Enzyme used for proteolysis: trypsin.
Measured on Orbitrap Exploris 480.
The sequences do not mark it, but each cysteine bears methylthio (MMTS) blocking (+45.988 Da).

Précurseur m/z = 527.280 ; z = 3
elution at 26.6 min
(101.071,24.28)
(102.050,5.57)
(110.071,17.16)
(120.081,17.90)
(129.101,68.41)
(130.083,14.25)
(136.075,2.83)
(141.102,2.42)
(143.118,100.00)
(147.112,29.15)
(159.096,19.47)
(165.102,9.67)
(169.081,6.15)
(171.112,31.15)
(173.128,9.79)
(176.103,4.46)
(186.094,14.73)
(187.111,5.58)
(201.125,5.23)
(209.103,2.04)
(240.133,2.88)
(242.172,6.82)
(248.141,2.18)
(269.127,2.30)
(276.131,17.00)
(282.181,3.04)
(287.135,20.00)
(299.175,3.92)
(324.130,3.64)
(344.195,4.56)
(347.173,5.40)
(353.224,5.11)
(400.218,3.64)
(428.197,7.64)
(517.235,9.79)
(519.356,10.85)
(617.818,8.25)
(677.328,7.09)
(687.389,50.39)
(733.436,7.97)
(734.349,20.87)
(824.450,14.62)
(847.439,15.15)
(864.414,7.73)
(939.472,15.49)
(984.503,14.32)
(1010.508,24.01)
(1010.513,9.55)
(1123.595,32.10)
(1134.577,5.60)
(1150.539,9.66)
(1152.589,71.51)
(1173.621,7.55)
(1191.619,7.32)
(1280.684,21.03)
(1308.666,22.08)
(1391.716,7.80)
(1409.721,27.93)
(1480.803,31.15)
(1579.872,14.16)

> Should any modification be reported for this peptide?
Yes, report deamidation on N8.

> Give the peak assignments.
101.071 [imm. Q], 110.071 [imm. H], 129.101 [y1-18], 143.118 [a2], 147.112 [y1], 171.112 [b2], 173.128 [internal-VT-28], 201.125 [internal-VT], 269.127 [internal-TGQ-18], 287.135 [internal-TGQ], 324.130 [internal-AN(deam)H], 344.195 [y6(2+)], 400.218 [internal-TGQL], 428.197 [internal-PAMQ], 617.818 [y11-17(2+)], 687.389 [y6], 824.450 [y7], 939.472 [y8], 1010.508 [y9], 1123.595 [y10], 1308.666 [y12], 1391.716 [y13-18], 1409.721 [y13]

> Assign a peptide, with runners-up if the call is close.
AVTGQLAN(deam)HPAMQIK (confident)